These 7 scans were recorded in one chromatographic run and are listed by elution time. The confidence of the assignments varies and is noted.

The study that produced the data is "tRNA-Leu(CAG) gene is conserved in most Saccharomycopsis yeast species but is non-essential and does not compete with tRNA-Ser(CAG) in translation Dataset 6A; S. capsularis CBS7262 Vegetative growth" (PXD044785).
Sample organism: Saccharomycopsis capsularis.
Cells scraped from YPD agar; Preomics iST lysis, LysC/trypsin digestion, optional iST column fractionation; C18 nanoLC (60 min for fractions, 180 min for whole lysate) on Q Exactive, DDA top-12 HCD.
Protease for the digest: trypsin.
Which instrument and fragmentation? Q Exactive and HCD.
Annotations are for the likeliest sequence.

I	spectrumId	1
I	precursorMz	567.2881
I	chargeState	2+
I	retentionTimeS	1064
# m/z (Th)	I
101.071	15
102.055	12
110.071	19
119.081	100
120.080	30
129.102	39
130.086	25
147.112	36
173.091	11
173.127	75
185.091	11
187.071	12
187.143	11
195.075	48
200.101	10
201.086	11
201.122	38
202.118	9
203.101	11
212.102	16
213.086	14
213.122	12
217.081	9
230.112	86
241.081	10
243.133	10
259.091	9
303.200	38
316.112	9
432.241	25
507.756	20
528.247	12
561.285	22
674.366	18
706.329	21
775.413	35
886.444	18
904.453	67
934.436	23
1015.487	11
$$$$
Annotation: no ion series assigned
Peptide matches: unidentified

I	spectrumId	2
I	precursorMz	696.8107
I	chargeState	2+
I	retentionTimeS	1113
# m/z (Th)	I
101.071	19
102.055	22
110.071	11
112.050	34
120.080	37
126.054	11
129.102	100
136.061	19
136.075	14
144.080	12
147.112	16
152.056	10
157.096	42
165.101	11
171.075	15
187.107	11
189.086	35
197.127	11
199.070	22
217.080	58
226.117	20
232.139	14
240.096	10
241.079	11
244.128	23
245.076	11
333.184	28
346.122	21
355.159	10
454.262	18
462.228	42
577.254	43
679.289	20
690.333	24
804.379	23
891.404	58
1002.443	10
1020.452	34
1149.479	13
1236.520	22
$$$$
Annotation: y2 (232.139), y3 (333.184), y4 (462.228), y5 (577.254), y6 (690.333), y7 (804.379), y8 (891.404), y9 (1020.452), y11 (1236.520), b2 (157.096), b3 (244.128), y9-H2O (1002.443), b3-H2O (226.117), b4-H2O (355.159), a2 (129.102), int VS (187.107), int SE-CO (189.086), int SE-H2O (199.070), int SE (217.080), int N(+0.98)E (245.076), int SEE (346.122), imm E (102.055)
Peptide matches:
* GVSEESNLN(+0.98)ETGR - 0.99
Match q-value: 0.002; Protein: ATP synthase subunit alpha (DASC09_000490, A0AAV5QDC8); Residues: 58-70

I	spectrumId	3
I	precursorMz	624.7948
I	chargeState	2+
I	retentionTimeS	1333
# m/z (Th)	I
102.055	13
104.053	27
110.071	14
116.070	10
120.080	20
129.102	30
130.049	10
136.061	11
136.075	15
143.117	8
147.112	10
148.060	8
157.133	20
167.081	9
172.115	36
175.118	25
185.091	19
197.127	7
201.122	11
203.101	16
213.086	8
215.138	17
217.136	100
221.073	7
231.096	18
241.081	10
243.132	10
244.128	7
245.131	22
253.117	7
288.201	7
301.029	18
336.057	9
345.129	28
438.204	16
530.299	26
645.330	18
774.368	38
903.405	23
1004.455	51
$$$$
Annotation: y1 (175.118), y5 (645.330), y6 (774.368), y7 (903.405), y8 (1004.455), b2 (245.131), a2 (217.136), int LT-H2O (197.127), int TE-CO (203.101), int TE-H2O (213.086), int LT (215.138), int TE (231.096), imm E (102.055), imm M (104.053)
Peptide matches:
* MLTEED(+14.02)NQVR - 0.50
* MLTEEDNQVR(+14.02) - 0.20
Too few site-determining ions to place the modification firmly.

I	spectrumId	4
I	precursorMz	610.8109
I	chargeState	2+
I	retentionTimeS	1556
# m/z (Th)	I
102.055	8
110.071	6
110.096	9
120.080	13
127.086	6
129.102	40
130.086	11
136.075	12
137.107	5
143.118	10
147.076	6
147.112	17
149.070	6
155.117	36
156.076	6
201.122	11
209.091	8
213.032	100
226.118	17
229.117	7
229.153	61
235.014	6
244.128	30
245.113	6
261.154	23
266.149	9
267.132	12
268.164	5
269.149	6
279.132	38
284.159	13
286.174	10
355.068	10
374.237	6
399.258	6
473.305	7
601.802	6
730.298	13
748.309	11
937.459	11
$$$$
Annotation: y1 (147.112), y2 (261.154), y3 (374.237), y4 (473.305), y8 (937.459), b2 (284.159), b6 (748.309), y1-H2O (129.102), y1-NH3 (130.086), y2-NH3 (244.128), b2-H2O (266.149), b2-NH3 (267.132), b6-H2O (730.298), prec-H2O++ (601.802), imm E (102.055), imm Y (136.075)
Peptide matches:
* (+26.02)-EKYDADVLNK - 0.85
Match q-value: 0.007; Protein: Ribosomal 60S subunit protein L11B (DASC09_010790, A0AAV5QGG4); Residues: 183-192

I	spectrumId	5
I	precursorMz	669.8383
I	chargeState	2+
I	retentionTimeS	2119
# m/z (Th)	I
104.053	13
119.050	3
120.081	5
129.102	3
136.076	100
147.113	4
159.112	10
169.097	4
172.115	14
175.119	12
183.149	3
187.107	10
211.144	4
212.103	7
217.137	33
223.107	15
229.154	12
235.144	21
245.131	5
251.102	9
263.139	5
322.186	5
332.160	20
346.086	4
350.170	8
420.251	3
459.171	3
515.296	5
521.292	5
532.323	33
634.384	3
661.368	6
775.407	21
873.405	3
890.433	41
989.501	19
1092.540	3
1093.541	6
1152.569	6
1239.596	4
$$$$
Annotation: y1 (147.113), y5 (521.292), y10 (1092.540), b2 (245.131), y1-H2O (129.102), a2 (217.137), a3 (332.160), imm M (104.053), y10 iso1 (1093.541)
Peptide matches:
* MLDDDILTTTAK picked at isotope +2 - 0.90
Protein: Aip5 protein (DASC09_038200, A0AAV5QPL0); Residues: 662-673

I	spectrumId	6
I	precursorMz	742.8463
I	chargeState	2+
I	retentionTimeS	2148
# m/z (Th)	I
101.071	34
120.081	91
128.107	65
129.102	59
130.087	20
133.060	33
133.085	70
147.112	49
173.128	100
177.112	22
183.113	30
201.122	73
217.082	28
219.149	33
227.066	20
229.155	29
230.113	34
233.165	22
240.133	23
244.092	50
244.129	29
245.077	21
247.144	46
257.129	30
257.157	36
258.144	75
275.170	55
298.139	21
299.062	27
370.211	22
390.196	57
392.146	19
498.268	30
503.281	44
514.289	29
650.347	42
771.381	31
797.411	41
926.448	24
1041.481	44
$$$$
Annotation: no ion series assigned
Peptide matches: no peptide assigned

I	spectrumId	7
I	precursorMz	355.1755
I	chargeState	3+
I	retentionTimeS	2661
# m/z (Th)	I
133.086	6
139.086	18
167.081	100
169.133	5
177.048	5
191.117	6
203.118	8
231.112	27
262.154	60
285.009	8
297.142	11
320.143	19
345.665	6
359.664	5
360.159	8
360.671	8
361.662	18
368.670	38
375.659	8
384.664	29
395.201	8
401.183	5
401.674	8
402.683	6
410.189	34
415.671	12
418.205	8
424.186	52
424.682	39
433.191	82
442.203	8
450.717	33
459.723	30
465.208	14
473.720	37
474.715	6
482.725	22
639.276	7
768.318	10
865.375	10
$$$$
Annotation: no ion series assigned
Peptide matches: not identified